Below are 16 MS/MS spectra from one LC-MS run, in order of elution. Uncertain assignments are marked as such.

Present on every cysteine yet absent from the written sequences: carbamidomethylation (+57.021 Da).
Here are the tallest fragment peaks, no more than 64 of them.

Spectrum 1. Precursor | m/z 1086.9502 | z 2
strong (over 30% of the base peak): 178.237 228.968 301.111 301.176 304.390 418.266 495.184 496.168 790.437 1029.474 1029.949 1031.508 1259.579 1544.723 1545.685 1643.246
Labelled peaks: 418.27 -> y4, 790.44 -> y7 +DEK, 301.11 -> b3 +QGD, 1031.51 -> y10-H3PO4, 1259.58 -> y12-H3PO4, 1544.72 -> y15-H3PO4
Leading candidate: QGDETPSTNNGS(+79.97)DDEKTGLK (0.85)
PTMs: phosphorylation on S12
Order not fixed by the main ion series: Q1-D3, E4-D13, D14-K16, T17-K20

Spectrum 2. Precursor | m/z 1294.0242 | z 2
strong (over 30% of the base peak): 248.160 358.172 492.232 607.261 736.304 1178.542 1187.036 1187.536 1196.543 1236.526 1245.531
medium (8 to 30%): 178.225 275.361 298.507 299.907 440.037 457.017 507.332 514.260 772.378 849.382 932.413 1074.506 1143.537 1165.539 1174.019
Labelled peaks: 248.16 -> y2 +TK, 492.23 -> y4 +ED, 607.26 -> y5 +D, 736.30 -> y6 +E, 849.38 -> y7 +I, 1165.54 -> y10 +NTT, 358.17 -> b3 +KND, 514.26 -> b5 +GV, 1074.51 -> b10, 932.41 -> y8-H2O, 1143.54 -> b11-H3PO4
Leading candidate: KNDGVKESSES(+79.97)T(+79.97)NTTIEDEDTK (0.25); else KNDGVKESSES(+79.97)TNTT(+79.97)IEDEDTK (0.15); else KNDGVKESSES(+79.97)TNT(+79.97)TIEDEDTK (0.15); else KNDGVKESSEST(+79.97)NTT(+79.97)IEDEDTK (0.05)
These differ only in where the modification sits.

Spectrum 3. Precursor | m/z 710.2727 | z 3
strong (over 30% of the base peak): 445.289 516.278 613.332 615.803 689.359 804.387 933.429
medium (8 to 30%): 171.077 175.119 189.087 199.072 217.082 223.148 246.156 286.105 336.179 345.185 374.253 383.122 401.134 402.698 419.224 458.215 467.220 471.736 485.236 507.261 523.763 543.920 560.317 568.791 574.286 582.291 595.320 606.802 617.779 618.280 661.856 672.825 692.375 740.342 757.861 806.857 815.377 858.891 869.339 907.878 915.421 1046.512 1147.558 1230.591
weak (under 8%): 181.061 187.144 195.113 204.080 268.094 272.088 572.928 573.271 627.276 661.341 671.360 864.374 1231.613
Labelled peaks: 175.12 -> y1 +R, 246.16 -> y2 +A, 374.25 -> y3 +K, 445.29 -> y4 +A, 223.15 -> y4++, 560.32 -> y5 +D, 689.36 -> y6 +E, 345.19 -> y6++, 804.39 -> y7 +D, 402.70 -> y7++, 933.43 -> y8 +E, 467.22 -> y8++, 1046.51 -> y9 +I, 523.76 -> y9++, 1147.56 -> y10 +T, 574.29 -> y10++, 217.08 -> b2 +ES, 336.18 -> y6-H2O++, 915.42 -> y8-H2O, 458.22 -> y8-H2O++, 1230.59 -> y11-H3PO4, 615.80 -> y11-H3PO4++, 672.83 -> y12-H3PO4++, 806.86 -> y14-H3PO4++, 907.88 -> y16-H3PO4++, 199.07 -> b2-H2O, 286.11 -> b3-H2O, 401.13 -> b4-H2O, 189.09 -> a2
Leading candidate: ESSDS(+79.97)TNT(+79.97)TIEDEDAKAR (0.60); else ESSDST(+79.97)NT(+79.97)TIEDEDAKAR (0.25); else ESS(+79.97)DSTNT(+79.97)TIEDEDAKAR (0.05)
These differ only in where the modification sits.

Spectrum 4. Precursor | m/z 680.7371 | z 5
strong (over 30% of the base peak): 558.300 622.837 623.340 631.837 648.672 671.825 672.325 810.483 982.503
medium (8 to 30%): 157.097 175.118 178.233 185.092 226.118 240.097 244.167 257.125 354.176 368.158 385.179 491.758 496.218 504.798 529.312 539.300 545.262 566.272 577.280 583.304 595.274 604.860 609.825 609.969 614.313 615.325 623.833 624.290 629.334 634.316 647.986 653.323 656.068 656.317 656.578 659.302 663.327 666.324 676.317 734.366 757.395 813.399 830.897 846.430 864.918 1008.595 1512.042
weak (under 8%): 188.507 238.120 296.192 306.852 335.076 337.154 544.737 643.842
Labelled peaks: 175.12 -> y1 +R, 558.30 -> y5, 629.33 -> y6 +A, 757.40 -> y7 +Q, 982.50 -> y9 +PQ, 491.76 -> y9++, 226.12 -> b2 +QP, 354.18 -> b3 +Q, 337.15 -> b3-NH3
Leading candidate: QPQTQQQQQQQQQQQGLGQQAPQQAPSQAR (0.60)

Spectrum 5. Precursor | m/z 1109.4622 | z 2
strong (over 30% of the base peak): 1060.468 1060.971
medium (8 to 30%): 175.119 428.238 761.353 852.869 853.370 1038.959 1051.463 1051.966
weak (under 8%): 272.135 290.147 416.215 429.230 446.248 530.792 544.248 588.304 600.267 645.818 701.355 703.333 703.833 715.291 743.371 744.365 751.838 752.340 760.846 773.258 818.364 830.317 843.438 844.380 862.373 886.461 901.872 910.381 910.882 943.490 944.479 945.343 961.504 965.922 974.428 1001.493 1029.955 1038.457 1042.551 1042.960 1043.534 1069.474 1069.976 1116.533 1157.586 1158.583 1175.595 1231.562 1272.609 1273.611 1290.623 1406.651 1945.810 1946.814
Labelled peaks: 175.12 -> y1 +R, 290.15 -> y2 +D, 446.25 -> y3 +R, 961.50 -> y8, 530.79 -> y9++ +V, 1175.60 -> y10 +D, 588.30 -> y10++, 1290.62 -> y11 +D, 645.82 -> y11++, 703.33 -> y12++ +D, 760.85 -> y13++ +D, 818.36 -> y14++ +D, 416.22 -> b4, 272.14 -> y2-H2O, 428.24 -> y3-H2O, 544.25 -> y4-NH3, 744.37 -> y6-NH3, 843.44 -> y7-NH3, 943.49 -> y8-H2O, 944.48 -> y8-NH3, 1157.59 -> y10-H2O, 1158.58 -> y10-NH3, 1272.61 -> y11-H2O, 1273.61 -> y11-NH3, 751.84 -> y13-H2O++, 852.87 -> y15-H3PO4++, 910.38 -> y16-H3PO4++, 974.43 -> y17-H3PO4++, 600.27 -> b6-H3PO4, 715.29 -> b7-H3PO4, 830.32 -> b8-H3PO4, 945.34 -> b9-H3PO4, 1060.47 -> precursor-H3PO4++, 703.83 -> y12++ 13C, 752.34 -> y13-H2O++ 13C, 761.35 -> y13++ 13C, 853.37 -> y15-H3PO4++ 13C, 910.88 -> y16-H3PO4++ 13C, 1060.97 -> precursor-H3PO4++ 13C
Leading candidate: TAKDS(+79.97)DDDDDVTVTVDRDR (0.99)
PTMs: phosphorylation on S5
Order not fixed by the main ion series: T1-D4, T12-D16

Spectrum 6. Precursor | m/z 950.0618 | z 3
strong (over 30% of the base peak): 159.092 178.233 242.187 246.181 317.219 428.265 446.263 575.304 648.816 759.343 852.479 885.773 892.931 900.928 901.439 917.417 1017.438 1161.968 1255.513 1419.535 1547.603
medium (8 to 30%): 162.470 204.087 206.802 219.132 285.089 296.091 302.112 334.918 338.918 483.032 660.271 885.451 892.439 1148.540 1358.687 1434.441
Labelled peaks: 246.18 -> y2 +VK, 317.22 -> y3 +A, 446.26 -> y4 +E, 575.30 -> y5 +E, 242.19 -> b2 +IK, 428.27 -> b3 +W, 901.44 -> b7, 1017.44 -> y9-H3PO4, 1419.54 -> y13-H3PO4, 1161.97 -> y21-H3PO4++, 302.11 -> internal WD, 159.09 -> W immonium
Leading candidate: IKWDEQTSNTKGDDDEES(+79.97)DEEAVK (0.90)
PTMs: phosphorylation on S18
Order not fixed by the main ion series: I1-K2, D4-T7, S8-D19, V23-K24

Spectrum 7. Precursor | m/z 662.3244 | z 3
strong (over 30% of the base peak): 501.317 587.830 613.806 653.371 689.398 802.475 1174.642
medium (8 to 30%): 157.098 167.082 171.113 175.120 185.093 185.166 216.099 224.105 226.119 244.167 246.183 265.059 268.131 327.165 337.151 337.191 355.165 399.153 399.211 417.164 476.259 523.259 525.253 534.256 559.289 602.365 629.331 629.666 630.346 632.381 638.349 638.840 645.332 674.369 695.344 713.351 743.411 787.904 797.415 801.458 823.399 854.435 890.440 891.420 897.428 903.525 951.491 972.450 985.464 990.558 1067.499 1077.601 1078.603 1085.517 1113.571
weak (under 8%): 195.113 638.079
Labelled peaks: 175.12 -> y1 +R, 501.32 -> y4 +PTK, 602.37 -> y5 +T, 689.40 -> y6 +S, 802.48 -> y7 +I, 903.53 -> y8 +T, 990.56 -> y9 +S, 1077.60 -> y10 +S, 1174.64 -> y11 +P, 587.83 -> y11++, 638.35 -> y12++ +T, 265.06 -> b2 +S(+79.97)P, 167.08 -> b2-H3PO4, 268.13 -> b3-H3PO4, 355.17 -> b4-H3PO4, 713.35 -> b8-H3PO4, 897.43 -> b10-H3PO4, 1085.52 -> b12-H3PO4, 629.67 -> precursor-H3PO4+++, 157.10 -> internal PS-CO, 171.11 -> internal VA, 185.09 -> internal PS, 1078.60 -> y10 13C
Leading candidate: S(+79.97)PTSSVATPSSTISTPTKR (0.65); else SPTS(+79.97)SVATPSSTISTPTKR (0.15); else SPTSS(+79.97)VATPSSTISTPTKR (0.10); else SPT(+79.97)SSVATPSSTISTPTKR (0.10)
These differ only in where the modification sits.

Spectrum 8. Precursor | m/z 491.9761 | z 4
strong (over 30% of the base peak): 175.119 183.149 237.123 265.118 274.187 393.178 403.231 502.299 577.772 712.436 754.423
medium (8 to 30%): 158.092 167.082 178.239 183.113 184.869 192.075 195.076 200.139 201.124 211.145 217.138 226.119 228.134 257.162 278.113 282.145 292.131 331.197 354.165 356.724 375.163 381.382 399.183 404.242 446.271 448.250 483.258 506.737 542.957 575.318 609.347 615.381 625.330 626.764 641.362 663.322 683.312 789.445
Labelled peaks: 175.12 -> y1 +R, 274.19 -> y2 +V, 403.23 -> y3 +E, 502.30 -> y4 +V, 615.38 -> y5 +I, 712.44 -> y6 +P, 356.72 -> y6++, 158.09 -> y1-NH3, 257.16 -> y2-NH3, 626.76 -> b11-H3PO4++, 683.31 -> b12-H3PO4++
Leading candidate: AAFS(+79.97)KDES(+79.97)KEPIVEVR (0.90)
PTMs: phosphorylation on S4 and phosphorylation on S8
Order not fixed by the main ion series: A1-E10

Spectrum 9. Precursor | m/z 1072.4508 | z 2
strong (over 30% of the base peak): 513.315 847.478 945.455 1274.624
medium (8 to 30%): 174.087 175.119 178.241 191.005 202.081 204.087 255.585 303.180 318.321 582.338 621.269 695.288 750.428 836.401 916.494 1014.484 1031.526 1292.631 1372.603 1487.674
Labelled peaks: 175.12 -> y1 +R, 303.18 -> y2 +Q, 513.32 -> y4 +PL, 945.46 -> y8, 202.08 -> b2 +NS, 582.34 -> y5-H3PO4, 750.43 -> y7-H3PO4, 847.48 -> y8-H3PO4, 1014.48 -> y9-H3PO4, 1372.60 -> y12-H3PO4, 174.09 -> a2
Leading candidate: NSAGGTSVGWDS(+79.97)PPAS(+79.97)PLQR (0.85)
PTMs: phosphorylation on S12 and phosphorylation on S16
Order not fixed by the main ion series: N1-S2, A3-S12, P13-S16, P17-L18

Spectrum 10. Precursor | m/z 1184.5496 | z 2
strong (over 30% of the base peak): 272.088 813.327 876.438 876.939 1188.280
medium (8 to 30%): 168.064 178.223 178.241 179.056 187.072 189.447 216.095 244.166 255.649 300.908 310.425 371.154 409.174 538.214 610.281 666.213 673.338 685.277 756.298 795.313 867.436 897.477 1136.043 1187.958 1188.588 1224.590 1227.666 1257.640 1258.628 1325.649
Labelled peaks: 244.17 -> y2 +PK, 1224.59 -> y12, 1325.65 -> y13 +T, 685.28 -> b6, 756.30 -> b7 +A, 813.33 -> b8 +G, 1227.67 -> y13-H3PO4, 409.17 -> b4-H2O, 538.21 -> b5-H2O, 795.31 -> b8-H2O
Leading candidate: (-17.03)-QVDTEEAGMVTAATASNVKAS(+79.97)PK (0.75); else (-17.03)-QVDTEEAGMVTAATAS(+79.97)NVKASPK (0.10)
These differ only in where the modification sits.

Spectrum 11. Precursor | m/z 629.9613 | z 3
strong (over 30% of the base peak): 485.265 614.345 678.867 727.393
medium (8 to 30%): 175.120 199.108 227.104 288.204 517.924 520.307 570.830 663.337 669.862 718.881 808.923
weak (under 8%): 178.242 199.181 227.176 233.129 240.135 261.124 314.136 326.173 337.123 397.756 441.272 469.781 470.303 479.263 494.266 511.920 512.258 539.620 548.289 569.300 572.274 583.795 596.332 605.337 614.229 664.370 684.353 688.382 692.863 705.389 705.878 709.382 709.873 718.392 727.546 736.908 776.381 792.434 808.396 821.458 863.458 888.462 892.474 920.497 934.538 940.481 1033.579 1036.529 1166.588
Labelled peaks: 175.12 -> y1 +R, 288.20 -> y2 +L, 892.47 -> y7, 1036.53 -> y9 +GS, 569.30 -> y10++ +T, 663.34 -> y12++ +ST, 776.38 -> y14++ +PE, 517.92 -> y14+++, 337.12 -> b2 +(+42.01)-MY, 470.30 -> y4-H3PO4, 397.76 -> y7-H3PO4++, 441.27 -> y8-H3PO4++, 469.78 -> y9-H3PO4++, 520.31 -> y10-H3PO4++, 570.83 -> y11-H3PO4++, 614.35 -> y12-H3PO4++, 678.87 -> y13-H3PO4++, 727.39 -> y14-H3PO4++, 808.92 -> y15-H3PO4++, 808.40 -> b15-H3PO4++, 199.11 -> internal PE-CO, 227.10 -> internal PE, 233.13 -> internal YP-CO, 261.12 -> internal YP, 314.14 -> internal PES
Leading candidate: (+42.01)-MYPESTTGSPARLS(+79.97)LR (0.95); else (+42.01)-MYPESTTGS(+79.97)PARLSLR (0.05)
These differ only in where the modification sits.
PTMs: acetylation on the N-terminus and phosphorylation on S14
Order not fixed by the main ion series: M1-Y2, P3-E4, S5-T6, G8-S9, P10-S14

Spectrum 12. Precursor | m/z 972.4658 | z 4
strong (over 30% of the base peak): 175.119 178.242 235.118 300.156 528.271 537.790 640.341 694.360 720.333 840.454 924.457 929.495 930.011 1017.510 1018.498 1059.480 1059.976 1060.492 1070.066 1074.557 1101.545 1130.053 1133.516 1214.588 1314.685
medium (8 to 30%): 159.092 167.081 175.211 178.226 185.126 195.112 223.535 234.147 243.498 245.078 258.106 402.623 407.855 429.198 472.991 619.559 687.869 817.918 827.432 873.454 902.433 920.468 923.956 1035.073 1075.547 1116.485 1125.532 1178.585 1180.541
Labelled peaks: 234.15 -> y2 +SK, 720.33 -> y6, 920.47 -> y8 +SL, 1017.51 -> y9 +P, 185.13 -> b2 +AL, 300.16 -> b3 +D, 429.20 -> b4 +E, 528.27 -> b5 +V, 902.43 -> y8-H2O, 1101.55 -> y10-NH3
Leading candidate: ALDEVTSS(+79.97)QPPPPPPPPPPTQEAQETTPSLDEELSK (0.20); else ALDEVTSSQPPPPPPPPPPTQEAQETT(+79.97)PSLDEELSK (0.15); else ALDEVTS(+79.97)SQPPPPPPPPPPTQEAQETTPSLDEELSK (0.10); else ALDEVTSSQPPPPPPPPPPTQEAQET(+79.97)TPSLDEELSK (0.05)
These differ only in where the modification sits.

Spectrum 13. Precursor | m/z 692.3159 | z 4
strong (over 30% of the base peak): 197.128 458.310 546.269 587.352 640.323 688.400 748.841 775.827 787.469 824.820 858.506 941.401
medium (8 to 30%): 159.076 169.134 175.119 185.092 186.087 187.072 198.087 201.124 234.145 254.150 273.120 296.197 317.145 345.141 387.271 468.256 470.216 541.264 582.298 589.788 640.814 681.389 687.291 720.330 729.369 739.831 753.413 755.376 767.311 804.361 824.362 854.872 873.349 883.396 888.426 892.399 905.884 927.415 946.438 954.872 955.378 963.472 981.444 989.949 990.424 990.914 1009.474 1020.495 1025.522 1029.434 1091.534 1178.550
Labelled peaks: 175.12 -> y1 +R, 387.27 -> y3 +IV, 458.31 -> y4 +A, 587.35 -> y5 +E, 688.40 -> y6 +T, 787.47 -> y7 +V, 858.51 -> y8 +A, 687.29 -> b11++, 767.31 -> b12++ +C, 824.82 -> b13++ +D, 873.35 -> b14++ +P, 954.87 -> b15++ +Y, 775.83 -> b13-H3PO4++, 824.36 -> b14-H3PO4++, 905.88 -> b15-H3PO4++, 941.40 -> b16-H3PO4++, 955.38 -> b15++ 13C
Leading candidate: GYFEDRRPS(+79.97)ANCDPYAVTEAIVR (0.98)
PTMs: phosphorylation on S9
Order not fixed by the main ion series: G1-N11, I21-V22

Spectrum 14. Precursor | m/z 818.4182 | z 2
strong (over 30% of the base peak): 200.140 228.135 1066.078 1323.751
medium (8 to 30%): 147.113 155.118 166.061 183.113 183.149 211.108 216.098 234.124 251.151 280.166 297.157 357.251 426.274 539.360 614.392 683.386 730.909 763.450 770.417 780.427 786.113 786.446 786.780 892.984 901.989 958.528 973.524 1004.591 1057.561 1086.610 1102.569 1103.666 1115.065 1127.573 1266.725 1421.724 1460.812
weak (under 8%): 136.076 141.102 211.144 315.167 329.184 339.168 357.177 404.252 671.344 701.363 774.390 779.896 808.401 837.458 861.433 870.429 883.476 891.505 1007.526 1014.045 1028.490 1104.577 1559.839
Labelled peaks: 147.11 -> y1 +K, 404.25 -> y4 +GSI, 614.39 -> y6 +PI, 973.52 -> y9 +EET, 1086.61 -> y10 +I, 683.39 -> y13-H3PO4++, 774.39 -> y14-NH3++, 339.17 -> b4-H3PO4
Leading candidate: ATS(+79.97)PLIEETPIGSIK (0.90)
PTMs: phosphorylation on S3
Order not fixed by the main ion series: A1-L5, E7-T9, P10-I11, G12-I14

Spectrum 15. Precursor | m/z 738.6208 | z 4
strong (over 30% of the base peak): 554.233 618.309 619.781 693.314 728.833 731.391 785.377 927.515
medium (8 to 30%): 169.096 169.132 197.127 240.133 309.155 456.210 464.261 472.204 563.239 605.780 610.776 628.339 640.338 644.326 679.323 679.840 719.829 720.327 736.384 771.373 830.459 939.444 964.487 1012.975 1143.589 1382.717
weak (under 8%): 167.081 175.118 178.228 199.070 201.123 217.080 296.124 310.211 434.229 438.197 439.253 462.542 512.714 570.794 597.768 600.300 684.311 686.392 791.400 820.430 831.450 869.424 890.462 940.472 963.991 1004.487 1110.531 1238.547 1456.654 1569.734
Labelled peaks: 434.23 -> y4, 618.31 -> y6 +PS, 731.39 -> y7 +I, 830.46 -> y8 +V, 927.52 -> y9 +P, 464.26 -> y9++, 1143.59 -> y11 +SE, 1382.72 -> y14 +PAA, 512.71 -> b9++, 563.24 -> b10++ +T, 1238.55 -> b11 +L, 619.78 -> b11++, 693.31 -> b12++ +F, 462.54 -> b12+++, 1456.65 -> b13 +A, 728.83 -> b13++, 1569.73 -> b14 +L, 785.38 -> b14++, 869.42 -> b16++ +PA, 1012.98 -> b19++ +ASE, 600.30 -> y6-H2O, 439.25 -> b4-H2O, 554.23 -> b10-H2O++, 570.79 -> b11-H3PO4++, 610.78 -> b11-H2O++, 644.33 -> b12-H3PO4++, 684.31 -> b12-H2O++, 679.84 -> b13-H3PO4++, 719.83 -> b13-H2O++, 720.33 -> b13-NH3++, 736.38 -> b14-H3PO4++, 820.43 -> b16-H3PO4++, 939.44 -> b18-H2O++, 963.99 -> b19-H3PO4++, 169.10 -> internal PA, 169.13 -> internal PV-CO, 197.13 -> internal PV, 199.07 -> internal SE-H2O, 217.08 -> internal SE, 240.13 -> internal PAA, 310.21 -> internal PVI, 456.21 -> internal PAASE, 472.20 -> internal PSSAE, 964.49 -> b19-H3PO4++ 13C
Leading candidate: RRGSGS(+79.97)VDETLFALPAASEPVIPSSAEK (0.45); else RRGS(+79.97)GSVDETLFALPAASEPVIPSSAEK (0.45)
These differ only in where the modification sits.

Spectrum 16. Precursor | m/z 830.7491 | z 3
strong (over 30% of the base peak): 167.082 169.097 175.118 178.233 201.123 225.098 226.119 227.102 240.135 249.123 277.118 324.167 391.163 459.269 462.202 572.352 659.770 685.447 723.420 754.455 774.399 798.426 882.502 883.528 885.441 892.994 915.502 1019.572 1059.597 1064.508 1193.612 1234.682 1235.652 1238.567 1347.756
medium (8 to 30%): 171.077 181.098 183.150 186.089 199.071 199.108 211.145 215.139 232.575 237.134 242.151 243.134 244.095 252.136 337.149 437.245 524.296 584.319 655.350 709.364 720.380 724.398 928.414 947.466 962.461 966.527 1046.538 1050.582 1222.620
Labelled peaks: 175.12 -> y1 +R, 459.27 -> y4 +GNI, 572.35 -> y5 +L, 685.45 -> y6 +L, 277.12 -> b2 +FE, 391.16 -> b3 +N, 462.20 -> b4 +A, 754.46 -> y7-H3PO4, 882.50 -> y8-H3PO4, 1019.57 -> y9-H3PO4, 1234.68 -> y11-H3PO4, 1347.76 -> y12-H3PO4, 928.41 -> b8-H2O, 249.12 -> a2, 324.17 -> internal SHV
Leading candidate: FENAFLSHVISQHQS(+79.97)LLGNIR (0.99)
PTMs: phosphorylation on S15
Order not fixed by the main ion series: F1-E2, F5-S15, G18-I20

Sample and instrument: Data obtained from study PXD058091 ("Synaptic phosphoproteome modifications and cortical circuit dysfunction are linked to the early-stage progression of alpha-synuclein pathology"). organism=Mus musculus. Sample details: strain: C57; material: sensorimotor cortex homogenate; treatment: alpha-synuclein preformed fibrils; time: 3 months post-injection; extract: phosphopeptide enrichment (PolyMAC). Digestion protease: trypsin. The measurements used Orbitrap Fusion Lumos as the mass spectrometer and HCD for fragmentation.